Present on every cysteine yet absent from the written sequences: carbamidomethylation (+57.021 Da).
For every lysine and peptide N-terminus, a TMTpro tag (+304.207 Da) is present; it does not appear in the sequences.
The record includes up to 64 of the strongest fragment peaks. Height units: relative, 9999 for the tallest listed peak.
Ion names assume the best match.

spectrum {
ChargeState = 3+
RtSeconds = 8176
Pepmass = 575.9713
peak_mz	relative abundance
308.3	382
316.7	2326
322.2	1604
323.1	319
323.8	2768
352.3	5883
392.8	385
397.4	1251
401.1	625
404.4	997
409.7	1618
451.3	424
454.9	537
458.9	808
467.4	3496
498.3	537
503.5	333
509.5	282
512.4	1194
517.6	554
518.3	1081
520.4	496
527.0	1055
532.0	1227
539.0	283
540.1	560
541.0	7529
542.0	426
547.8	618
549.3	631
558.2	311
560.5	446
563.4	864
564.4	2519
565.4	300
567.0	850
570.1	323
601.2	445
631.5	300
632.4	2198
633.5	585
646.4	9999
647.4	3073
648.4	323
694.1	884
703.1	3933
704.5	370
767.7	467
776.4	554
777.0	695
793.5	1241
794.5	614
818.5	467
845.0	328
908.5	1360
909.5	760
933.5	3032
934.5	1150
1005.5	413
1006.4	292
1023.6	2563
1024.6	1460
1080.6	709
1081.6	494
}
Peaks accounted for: 322.2 = y2 | 323.8 = y5 2+ | 352.3 = b4 2+ | 397.4 = y6 2+ | 404.4 = b1 | 454.9 = y7 2+ | 467.4 = b6 2+ | 512.4 = y8 2+ | 518.3 = b2 | 532.0 = b7-H2O 2+ | 541.0 = b7 2+ | 547.8 = y9 2+ | 549.3 = y4 | 632.4 = b3 | 633.5 = b3 isotope | 646.4 = y5 | 647.4 = y5 isotope | 694.1 = b10-H2O 2+ | 703.1 = b10 2+ | 793.5 = y6 | 794.5 = y6 isotope | 818.5 = b5 | 908.5 = y7 | 909.5 = y7 isotope | 933.5 = b6 | 934.5 = b6 isotope | 1005.5 = y8-H2O | 1006.4 = y8-H2O isotope | 1023.6 = y8 | 1024.6 = y8 isotope | 1080.6 = b7 | 1081.6 = b7 isotope
Possible peptides:
- VNNADDFPNLFR 99%
Error: +6.6 ppm
Matched intensity: 76%
Backbone bonds with an ion: 9 of 11
Taxon: Homo sapiens
Precursor neutral mass: 1724.892 Da

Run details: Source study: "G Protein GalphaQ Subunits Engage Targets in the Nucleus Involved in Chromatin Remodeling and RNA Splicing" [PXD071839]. Origin (species): Homo sapiens. Biotin labeling (500 µM, 1 h), streptavidin pulldown, on-bead trypsin digestion, TMT10plex labeling, high-pH reversed-phase fractionation into 8 fractions; nano-LC C18 on Orbitrap Fusion with multinotch SPS-MS3; Proteome Discoverer 2.4. Protease for the digest: trypsin. Fragmentation: CID; instrument: Orbitrap Fusion. Fragment tolerance: 0.5 m/z.